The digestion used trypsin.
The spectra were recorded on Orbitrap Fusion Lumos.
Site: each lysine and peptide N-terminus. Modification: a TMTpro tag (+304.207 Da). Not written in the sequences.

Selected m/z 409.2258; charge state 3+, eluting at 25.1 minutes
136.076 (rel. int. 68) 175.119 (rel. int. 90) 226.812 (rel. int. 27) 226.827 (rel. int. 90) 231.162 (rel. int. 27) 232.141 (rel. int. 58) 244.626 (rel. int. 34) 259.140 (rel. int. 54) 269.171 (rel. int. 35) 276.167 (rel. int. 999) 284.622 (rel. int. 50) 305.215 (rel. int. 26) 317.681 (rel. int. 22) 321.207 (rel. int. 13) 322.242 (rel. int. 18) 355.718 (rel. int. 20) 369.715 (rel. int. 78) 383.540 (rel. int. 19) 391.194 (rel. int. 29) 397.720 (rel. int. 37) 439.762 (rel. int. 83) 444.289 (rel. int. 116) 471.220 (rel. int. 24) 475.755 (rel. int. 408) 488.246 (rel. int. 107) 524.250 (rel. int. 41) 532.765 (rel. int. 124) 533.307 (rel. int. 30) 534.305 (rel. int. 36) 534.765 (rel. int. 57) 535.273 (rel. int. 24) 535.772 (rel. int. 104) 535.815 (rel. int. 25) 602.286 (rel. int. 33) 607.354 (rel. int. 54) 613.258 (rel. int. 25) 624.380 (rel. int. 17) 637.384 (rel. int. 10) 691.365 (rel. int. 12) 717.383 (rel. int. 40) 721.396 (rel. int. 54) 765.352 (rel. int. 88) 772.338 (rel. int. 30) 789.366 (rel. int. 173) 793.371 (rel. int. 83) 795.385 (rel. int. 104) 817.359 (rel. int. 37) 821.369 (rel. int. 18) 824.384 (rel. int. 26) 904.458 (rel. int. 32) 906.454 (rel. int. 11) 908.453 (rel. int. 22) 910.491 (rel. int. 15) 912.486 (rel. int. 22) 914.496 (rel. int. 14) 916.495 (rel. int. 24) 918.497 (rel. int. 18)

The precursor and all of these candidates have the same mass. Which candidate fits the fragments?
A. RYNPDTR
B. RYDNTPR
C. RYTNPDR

RYNPDTR, labeled A.

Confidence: secure
Interpreted peaks: 175.119 is y1 | 276.167 is y2 | 391.194 is y3 | 488.246 is y4 | 244.626 is y4^2 | 602.286 is y5 | 765.352 is y6 | 231.162 is b1^2 | 624.380 is b2 | 369.715 is b3^2 | 475.755 is b5^2 | 259.140 is y2-17 | 471.220 is y4-17 | 607.354 is b2-17 | 721.396 is b3-17 | 136.076 is imm Y | 305.215 is cleaved tag